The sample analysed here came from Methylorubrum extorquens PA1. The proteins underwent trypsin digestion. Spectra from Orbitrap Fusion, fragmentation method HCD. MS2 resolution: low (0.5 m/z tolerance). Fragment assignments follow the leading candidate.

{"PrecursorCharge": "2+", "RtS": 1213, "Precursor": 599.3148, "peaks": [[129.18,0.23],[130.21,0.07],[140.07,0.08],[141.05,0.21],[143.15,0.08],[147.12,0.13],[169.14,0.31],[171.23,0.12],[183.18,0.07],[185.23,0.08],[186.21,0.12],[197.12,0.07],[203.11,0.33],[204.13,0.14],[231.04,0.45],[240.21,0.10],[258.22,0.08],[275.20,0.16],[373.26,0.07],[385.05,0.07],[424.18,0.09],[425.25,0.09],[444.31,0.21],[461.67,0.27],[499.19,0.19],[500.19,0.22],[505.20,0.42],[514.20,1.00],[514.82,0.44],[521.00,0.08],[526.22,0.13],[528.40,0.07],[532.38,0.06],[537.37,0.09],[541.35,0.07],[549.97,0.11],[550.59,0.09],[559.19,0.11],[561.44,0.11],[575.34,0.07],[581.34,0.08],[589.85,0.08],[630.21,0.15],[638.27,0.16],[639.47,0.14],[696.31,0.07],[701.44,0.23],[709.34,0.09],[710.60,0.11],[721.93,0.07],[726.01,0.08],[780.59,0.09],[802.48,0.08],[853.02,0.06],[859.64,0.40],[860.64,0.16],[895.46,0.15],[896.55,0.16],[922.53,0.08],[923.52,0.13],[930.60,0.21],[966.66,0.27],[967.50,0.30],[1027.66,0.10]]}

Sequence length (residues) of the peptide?
13 amino acid residues.

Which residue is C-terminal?
The residue is arginine (R).

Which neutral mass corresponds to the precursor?
(m/z − 1.00728) × 2 = 1196.615 Da.

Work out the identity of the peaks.
y3+: 373.26
y4+: 444.31
y7+: 701.44
y8+: 802.48
y9+: 859.64
y10+: 930.60
y11+: 1027.66
y11++: 514.20
y12++: 549.97
b2+: 171.23
b11+: 922.53
y2-H2O+: 258.22
y5-H2O+: 541.35
a2+: 143.15
a3+: 240.21
y9+ isotope: 860.64

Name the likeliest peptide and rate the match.
VAPAGTAADAPTR
ID confidence: near certain, 99%

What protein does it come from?
Urease accessory protein UreD 3 (ureD3, A9W6X7), residues 38 to 50.

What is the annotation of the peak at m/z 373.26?
m/z 373.26 is due to y3+, that is, the last 3 residues (PTR), charge 1+.

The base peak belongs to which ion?
The ion at m/z 514.20 is y11++, corresponding to the last 11 residues (PAGTAADAPTR), charge 2+.